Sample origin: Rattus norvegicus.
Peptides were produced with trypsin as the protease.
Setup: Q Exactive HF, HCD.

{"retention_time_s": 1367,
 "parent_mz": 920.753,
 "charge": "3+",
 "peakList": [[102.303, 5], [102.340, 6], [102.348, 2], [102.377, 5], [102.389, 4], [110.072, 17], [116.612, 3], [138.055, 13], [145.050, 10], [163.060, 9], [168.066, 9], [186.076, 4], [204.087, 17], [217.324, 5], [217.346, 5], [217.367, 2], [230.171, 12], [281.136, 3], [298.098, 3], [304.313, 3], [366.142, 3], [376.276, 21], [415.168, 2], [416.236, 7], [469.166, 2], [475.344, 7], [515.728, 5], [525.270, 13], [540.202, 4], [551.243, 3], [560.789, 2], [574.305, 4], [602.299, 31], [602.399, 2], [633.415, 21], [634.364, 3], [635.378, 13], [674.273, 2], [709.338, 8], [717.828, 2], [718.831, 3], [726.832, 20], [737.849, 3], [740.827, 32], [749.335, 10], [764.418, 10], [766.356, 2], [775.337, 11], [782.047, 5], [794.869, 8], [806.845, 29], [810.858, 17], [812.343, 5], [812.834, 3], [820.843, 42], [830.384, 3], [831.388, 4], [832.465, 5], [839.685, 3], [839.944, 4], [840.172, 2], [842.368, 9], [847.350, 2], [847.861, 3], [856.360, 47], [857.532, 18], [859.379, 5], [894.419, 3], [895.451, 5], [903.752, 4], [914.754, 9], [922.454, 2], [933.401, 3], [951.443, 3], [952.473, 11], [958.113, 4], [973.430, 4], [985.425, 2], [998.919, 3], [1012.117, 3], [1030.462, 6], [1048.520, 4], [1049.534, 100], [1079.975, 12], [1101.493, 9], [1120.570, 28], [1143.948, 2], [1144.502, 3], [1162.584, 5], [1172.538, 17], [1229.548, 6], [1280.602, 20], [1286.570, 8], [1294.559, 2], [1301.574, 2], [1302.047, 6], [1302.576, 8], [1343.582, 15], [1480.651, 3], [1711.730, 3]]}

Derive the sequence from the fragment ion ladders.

For the precursor at m/z 920.753 in charge state 3+, the neutral mass is 2759.237 Da.

y series read C-terminus first; origin at water plus a proton (19.018):
y1 376.276: +357.258 = K(+229.16)
y2 475.344: +99.068 = V
y3 635.378: +160.034 = C(+57.02)
y4 764.418: +129.040 = E
y5 895.451: +131.033 = M
y6 952.473: +57.022 = G
y7 1049.534: +97.061 = P
y8 1120.570: +71.036 = A
y9 1280.602: +160.032 = C(+57.02)
Subtracting the last y ion from MH+: 1479.64 = unidentified residues

b-ion series, N-terminus onward, starting at 1.007 (a proton):
b(n) 416.236: +415.229 = maybe W, or A + D, or E + G, after taking off the terminal +229.16; order not shown
b(n) 602.299: +186.063 = maybe W, or A + D, or E + G; order not shown
b(n) 859.379: +257.080 = maybe C(+57.02) + P; order not shown
b(n) 973.430: +114.051 = a gap consistent with N, or G + G
b(n) 1030.462: +57.032 = G
b(n) 1101.493: +71.031 = A
b(n) 1172.538: +71.045 = A
b(n) 1229.548: +57.010 = G
b(n) 1286.570: +57.022 = G
b(n) 1343.582: +57.012 = G
b(n) 1480.651: +137.069 = H
b(n) 1711.730: +231.079 = maybe A + C(+57.02); order not shown

So far the sequence reads [415.229][186.063][257.080][114.051]GAAGGGHC[Carbamidomethyl]APGMEC[Carbamidomethyl]VK[TMT6plex], with masses in place of the unread parts.

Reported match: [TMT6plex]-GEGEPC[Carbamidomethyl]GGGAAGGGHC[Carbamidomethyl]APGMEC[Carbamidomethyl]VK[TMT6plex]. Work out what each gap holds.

415.229 Da is [TMT6plex]-GE, whose residues add up to 415.227.
186.063 Da is GE, whose residues add up to 186.064.
257.080 Da is PC[Carbamidomethyl], whose residues add up to 257.083.
114.051 Da is GG, whose residues add up to 114.043.
Peptide mass: 2759.229 Da (calculated).

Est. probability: 99%
Ions assigned:
- y(1), 376.276
- y(2), 475.344
- y(3), 635.378
- y(4), 764.418
- y(5), 895.451
- y(6), 952.473
- y(7), 1049.534
- y(7)^2, 525.270
- y(8), 1120.570
- y(8)^2, 560.789
- y(9), 1280.602
- y(10)^2, 709.338
- y(11)^2, 737.849
- y(12)^2, 766.356
- y(13)^2, 794.869
- y(14)^2, 830.384
- y(16)^2, 894.419
- y(18)^2, 951.443
- y(20)^2, 1079.975
- y(21)^2, 1144.502
- b(2), 416.236
- b(4), 602.299
- b(6), 859.379
- b(8), 973.430
- b(9), 1030.462
- b(10), 1101.493
- b(11), 1172.538
- b(12), 1229.548
- b(13), 1286.570
- b(14), 1343.582
- b(15), 1480.651
- b(15)^2, 740.827
- b(16)^2, 820.843
- b(17), 1711.730
- b(17)^2, 856.360
- b(19)^2, 933.401
- b(20)^2, 998.919
- b(17)-H2O^2, 847.350
- a(4), 574.305
- a(6), 831.388
- parent-H2O^3, 914.754
- int HC[Carbamidomethyl], 298.098
- int PGME, 415.168
- imm. H, 110.072
- cleaved tag, 230.171